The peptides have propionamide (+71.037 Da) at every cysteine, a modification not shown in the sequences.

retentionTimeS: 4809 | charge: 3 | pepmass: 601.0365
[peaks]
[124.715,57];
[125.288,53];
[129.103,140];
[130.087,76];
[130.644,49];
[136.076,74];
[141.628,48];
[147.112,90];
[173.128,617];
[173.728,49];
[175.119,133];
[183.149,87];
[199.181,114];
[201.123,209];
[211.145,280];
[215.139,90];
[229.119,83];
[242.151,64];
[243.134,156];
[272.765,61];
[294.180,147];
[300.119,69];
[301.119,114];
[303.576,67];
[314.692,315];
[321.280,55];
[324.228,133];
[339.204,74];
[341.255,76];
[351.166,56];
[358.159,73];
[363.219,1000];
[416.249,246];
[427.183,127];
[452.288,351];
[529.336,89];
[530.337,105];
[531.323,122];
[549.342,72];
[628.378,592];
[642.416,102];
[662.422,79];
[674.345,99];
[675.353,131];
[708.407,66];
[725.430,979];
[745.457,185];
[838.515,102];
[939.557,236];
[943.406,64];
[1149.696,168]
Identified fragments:
| m/z | ion |
|---|---|
| 173.128 | a2 |
| 175.119 | y1 |
| 183.149 | internal LP-28 |
| 201.123 | b2 |
| 211.145 | internal LP |
| 215.139 | internal LT |
| 242.151 | internal LQ |
| 314.692 | y6^2+ |
| 324.228 | internal LPL |
| 339.204 | internal LQP |
| 363.219 | y7^2+ |
| 452.288 | internal PLLQ |
| 531.323 | y5 |
| 549.342 | internal PLLQP |
| 628.378 | y6 |
| 662.422 | internal PLLQPL |
| 708.407 | y7-17 |
| 725.430 | y7 |
| 838.515 | y8 |
| 939.557 | y9 |
| 1149.696 | y11 |
Interpretation: SLPLLQPLTLPPGLSVR - firm, 99%
Modified residues: none
Elemental formula: C84H145N21O22
Taxon: Bos taurus
Measured neutral mass: 1800.088 Da
Residues whose order the peaks leave open: S1-L2, P3-Q6, P7-L8, G13-V16

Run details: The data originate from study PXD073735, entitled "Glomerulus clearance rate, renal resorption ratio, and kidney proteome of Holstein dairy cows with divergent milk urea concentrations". Sampled organism(s): Bos taurus. Experimental condition: strain: German Holstein; material: kidney cortex and medulla; medium: total mixed ration, 15% crude protein. Protein cleavage by trypsin. Acquisition was done on Q Exactive HF.